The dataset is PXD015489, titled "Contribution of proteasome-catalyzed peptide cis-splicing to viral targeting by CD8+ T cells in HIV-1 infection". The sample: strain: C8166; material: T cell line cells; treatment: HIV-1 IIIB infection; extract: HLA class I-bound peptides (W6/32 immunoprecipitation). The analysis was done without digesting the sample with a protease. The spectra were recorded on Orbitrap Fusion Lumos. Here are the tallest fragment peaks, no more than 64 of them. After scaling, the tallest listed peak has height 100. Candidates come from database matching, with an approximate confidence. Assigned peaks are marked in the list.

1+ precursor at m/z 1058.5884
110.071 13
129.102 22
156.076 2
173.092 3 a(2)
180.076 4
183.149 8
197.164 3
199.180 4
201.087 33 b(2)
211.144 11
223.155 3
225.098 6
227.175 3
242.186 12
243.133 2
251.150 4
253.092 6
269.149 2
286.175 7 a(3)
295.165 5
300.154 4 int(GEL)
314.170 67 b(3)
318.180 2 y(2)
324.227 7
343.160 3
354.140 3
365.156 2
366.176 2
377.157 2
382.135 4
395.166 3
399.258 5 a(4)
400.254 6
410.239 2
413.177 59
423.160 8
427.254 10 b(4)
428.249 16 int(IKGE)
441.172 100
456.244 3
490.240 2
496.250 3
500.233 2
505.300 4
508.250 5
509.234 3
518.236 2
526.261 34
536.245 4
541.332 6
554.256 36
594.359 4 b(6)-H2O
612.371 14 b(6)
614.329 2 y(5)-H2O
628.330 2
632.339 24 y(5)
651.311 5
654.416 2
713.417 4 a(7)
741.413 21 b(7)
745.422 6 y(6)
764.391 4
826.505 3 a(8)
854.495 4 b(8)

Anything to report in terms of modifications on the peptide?
The answer is no.

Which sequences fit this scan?
AEIIKGELW (prob. 99%)
Looks chimeric with: STDHIPILY [z=1] - y(2) 295.165, b(4) 441.172, y(4) 505.300, b(5) 554.256, b(6) 651.311, b(7) 764.391